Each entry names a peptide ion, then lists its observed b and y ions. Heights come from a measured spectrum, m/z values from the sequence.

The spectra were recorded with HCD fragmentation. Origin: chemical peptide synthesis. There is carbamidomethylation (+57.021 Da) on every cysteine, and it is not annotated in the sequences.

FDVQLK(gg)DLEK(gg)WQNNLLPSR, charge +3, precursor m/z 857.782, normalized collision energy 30
359.2037 Th / 100 "y3",
813.4577 Th / 36 "y7",
941.5163 Th / 33 "y8",
263.1026 Th / 28 "b2",
472.2878 Th / 27 "y4",
985.0161 Th / 20 "y14²⁺",
1127.5956 Th / 20 "y9",
699.4148 Th / 16 "y6",
1041.5582 Th / 14 "y15²⁺",
490.2296 Th / 12 "b4",
585.3719 Th / 12 "y5",
362.1711 Th / 8 "b3",
603.3137 Th / 8 "b5",
685.3704 Th / 8 "y10²⁺",
175.1190 Th / 7 "y1",
471.2618 Th / 6 "y8²⁺",
845.4516 Th / 6 "b6",
960.4785 Th / 6 "b7",
1369.7335 Th / 5 "y10",
1155.5975 Th / 4 "b17²⁺"

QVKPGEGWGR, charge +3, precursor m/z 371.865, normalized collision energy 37
232.1404 Th / 100 "y2",
475.2412 Th / 85 "y4",
175.1190 Th / 44 "y1",
418.2197 Th / 37 "y3",
758.3580 Th / 36 "y7",
661.3052 Th / 25 "y6",
604.2838 Th / 12 "y5",
379.6826 Th / 4 "y7²⁺",
209.6135 Th / 2 "y3²⁺",
443.7301 Th / 2 "y8²⁺",
228.1343 Th / 1 "b2"

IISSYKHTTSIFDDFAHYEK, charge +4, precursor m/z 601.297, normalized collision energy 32
1171.5055 Th / 100 "y9",
1024.4370 Th / 93 "y8",
227.1754 Th / 79 "b2",
726.0043 Th / 76 "y18³⁺",
586.2563 Th / 63 "y9²⁺",
576.2776 Th / 60 "y4",
647.3148 Th / 56 "y5",
794.3832 Th / 50 "y6",
909.4101 Th / 46 "y7",
439.2187 Th / 45 "y3",
147.1128 Th / 44 "y1",
855.8915 Th / 30 "y14²⁺",
397.6952 Th / 28 "y6²⁺",
763.6989 Th / 22 "y19³⁺",
455.2087 Th / 21 "y7²⁺",
787.3621 Th / 21 "y13²⁺",
686.3144 Th / 16 "y11²⁺",
288.6425 Th / 15 "y4²⁺",
919.9390 Th / 15 "y15²⁺",
512.7222 Th / 10 "y8²⁺",
804.8989 Th / 10 "b14²⁺",
276.1554 Th / 9 "y2",
642.7984 Th / 8 "y10²⁺",
696.9936 Th / 7 "y17³⁺",
559.7957 Th / 6 "b10²⁺",
1088.5027 Th / 6 "y18²⁺",
1371.6216 Th / 6 "y11",
324.1610 Th / 5 "y5²⁺",
314.2074 Th / 4 "b3"

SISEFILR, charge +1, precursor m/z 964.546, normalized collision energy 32
175.1190 Th / 100 "y1",
548.3555 Th / 49 "y4",
417.1980 Th / 36 "b4",
564.2664 Th / 33 "b5",
288.2030 Th / 22 "y2"

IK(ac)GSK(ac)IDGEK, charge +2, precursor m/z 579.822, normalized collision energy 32
875.4469 Th / 100 "y8",
523.2798 Th / 41 "y9²⁺",
284.1969 Th / 23 "b2",
1045.5524 Th / 20 "y9",
333.1768 Th / 14 "y3",
448.2038 Th / 10 "y4",
818.4254 Th / 10 "y7",
561.2878 Th / 7 "y5",
147.1128 Th / 5 "y1",
731.3934 Th / 4 "y6",
341.2183 Th / 3 "b3",
598.3559 Th / 3 "b5",
428.2504 Th / 2 "b4"

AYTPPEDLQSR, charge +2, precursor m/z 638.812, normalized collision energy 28
471.2380 Th / 100 "y8²⁺",
941.4687 Th / 21 "y8",
844.4159 Th / 17 "y7",
235.1077 Th / 11 "b2",
521.7618 Th / 11 "y9²⁺",
422.7116 Th / 9 "y7²⁺",
336.1554 Th / 7 "b3",
503.2936 Th / 3 "y4",
1042.5164 Th / 3 "y9",
747.3632 Th / 2 "y6",
618.3206 Th / 1 "y5"

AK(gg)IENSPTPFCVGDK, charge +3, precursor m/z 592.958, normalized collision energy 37
822.3815 Th / 100 "y7",
578.2603 Th / 52 "y5",
725.3287 Th / 42 "y6",
319.1612 Th / 33 "y3",
418.2296 Th / 32 "y4",
411.6944 Th / 28 "y7²⁺",
757.3839 Th / 22 "b6",
314.1823 Th / 17 "b2",
427.2664 Th / 17 "b3",
147.1128 Th / 16 "y1",
556.3090 Th / 12 "b4",
670.3519 Th / 10 "b5",
923.4291 Th / 9 "y8",
262.1397 Th / 8 "y2",
1020.4819 Th / 6 "y9",
335.6796 Th / 2 "b5²⁺",
379.1956 Th / 2 "b6²⁺",
600.3064 Th / 2 "b10²⁺",
955.4843 Th / 1 "b8",
1107.5139 Th / 1 "y10"

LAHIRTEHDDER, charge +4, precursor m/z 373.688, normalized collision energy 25
460.2201 Th / 100 "y11³⁺",
436.5411 Th / 80 "y10³⁺",
585.7785 Th / 40 "y9²⁺",
304.1616 Th / 29 "y2",
175.1190 Th / 14 "y1",
534.2155 Th / 13 "y4",
419.1885 Th / 10 "y3",
529.2365 Th / 7 "y8²⁺",
336.1408 Th / 6 "y5²⁺",
322.1874 Th / 5 "b3",
390.8548 Th / 5 "y9³⁺",
671.2744 Th / 5 "y5",
185.1284 Th / 4 "b2",
411.2350 Th / 3 "b7²⁺",
654.3080 Th / 3 "y10²⁺",
358.5211 Th / 2 "b9³⁺"

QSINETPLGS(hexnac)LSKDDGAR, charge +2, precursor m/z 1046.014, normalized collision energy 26
1418.7122 Th / 100 "y12",
303.1775 Th / 68 "y3",
673.3151 Th / 29 "b6",
418.2045 Th / 22 "y4",
1208.5753 Th / 20 "y10",
1519.7599 Th / 12 "y13",
881.9263 Th / 11 "y15²⁺",
533.2314 Th / 10 "y5",
938.4683 Th / 10 "y16²⁺",
572.2675 Th / 7 "b5"

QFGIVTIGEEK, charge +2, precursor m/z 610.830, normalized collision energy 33
775.4196 Th / 100 "y7",
676.3512 Th / 82 "y6",
945.5251 Th / 57 "y9",
462.2195 Th / 55 "y4",
575.3035 Th / 30 "y5",
276.1554 Th / 22 "y2",
147.1128 Th / 16 "y1",
333.1557 Th / 14 "b3",
276.1343 Th / 9 "b2",
888.5037 Th / 8 "y8",
1092.5935 Th / 7 "y10",
405.1980 Th / 5 "y3",
446.2398 Th / 4 "b4",
388.2134 Th / 1 "y7²⁺"

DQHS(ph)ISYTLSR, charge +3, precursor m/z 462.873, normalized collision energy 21
476.2827 Th / 100 "y4",
375.2350 Th / 56 "y3",
639.3461 Th / 41 "y5",
262.1510 Th / 25 "y2",
374.6367 Th / 18 "b6²⁺",
320.1767 Th / 17 "y5²⁺",
748.2662 Th / 16 "b6",
238.6450 Th / 15 "y4²⁺",
506.6922 Th / 8 "b8²⁺",
726.3781 Th / 7 "y6",
911.3295 Th / 7 "b7",
661.2341 Th / 6 "b5",
456.1684 Th / 3 "b7²⁺",
548.1501 Th / 3 "b4",
175.1190 Th / 2 "y1",
188.1212 Th / 2 "y3²⁺",
363.6927 Th / 2 "y6²⁺",
381.1517 Th / 2 "b3",
572.2634 Th / 2 "y9²⁺",
839.4622 Th / 2 "y7"